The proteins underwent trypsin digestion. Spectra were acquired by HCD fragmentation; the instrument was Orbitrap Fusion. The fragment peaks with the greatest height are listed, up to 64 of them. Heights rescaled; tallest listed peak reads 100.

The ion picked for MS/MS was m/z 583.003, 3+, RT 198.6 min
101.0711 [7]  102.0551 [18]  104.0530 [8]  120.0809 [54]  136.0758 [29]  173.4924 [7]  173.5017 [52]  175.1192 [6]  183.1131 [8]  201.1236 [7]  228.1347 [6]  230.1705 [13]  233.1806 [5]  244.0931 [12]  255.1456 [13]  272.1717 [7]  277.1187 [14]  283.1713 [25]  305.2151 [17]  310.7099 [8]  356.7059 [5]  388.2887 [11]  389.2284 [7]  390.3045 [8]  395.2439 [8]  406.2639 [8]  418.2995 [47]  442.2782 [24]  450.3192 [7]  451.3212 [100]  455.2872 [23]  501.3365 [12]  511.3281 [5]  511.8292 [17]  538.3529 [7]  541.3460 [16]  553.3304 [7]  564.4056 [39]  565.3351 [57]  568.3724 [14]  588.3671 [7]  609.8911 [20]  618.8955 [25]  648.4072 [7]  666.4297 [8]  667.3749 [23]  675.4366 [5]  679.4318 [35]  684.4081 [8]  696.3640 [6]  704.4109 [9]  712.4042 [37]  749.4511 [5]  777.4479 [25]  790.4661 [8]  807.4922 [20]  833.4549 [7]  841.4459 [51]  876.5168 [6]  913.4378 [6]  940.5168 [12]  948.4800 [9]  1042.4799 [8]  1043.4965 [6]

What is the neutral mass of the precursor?
From (m/z − 1.00728) × 3 we get 1745.987 Da.

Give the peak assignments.
451.32 → y1
565.34 → b2
120.08 → Imm-F
841.45 → b4
418.30 → b1
564.41 → y2
712.40 → b3
679.43 → y3
777.45 → b4-CH4SO
807.49 → y4
102.06 → Imm-E
305.22 → tag ion
277.12 → int(FE)
940.52 → b5
244.09 → int(QD)
501.34 → b2-CH4SO
395.24 → y4-H2O^2
684.41 → a3
790.47 → y4-NH3
104.05 → Imm-M
390.30 → a1
648.41 → b3-CH4SO
101.07 → Imm-Q
876.52 → b5-CH4SO
228.13 → int(VQ)

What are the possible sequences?
  [TMTpro]-IM[Oxidation]FEVQDLK[TMTpro] (prob. 0.99)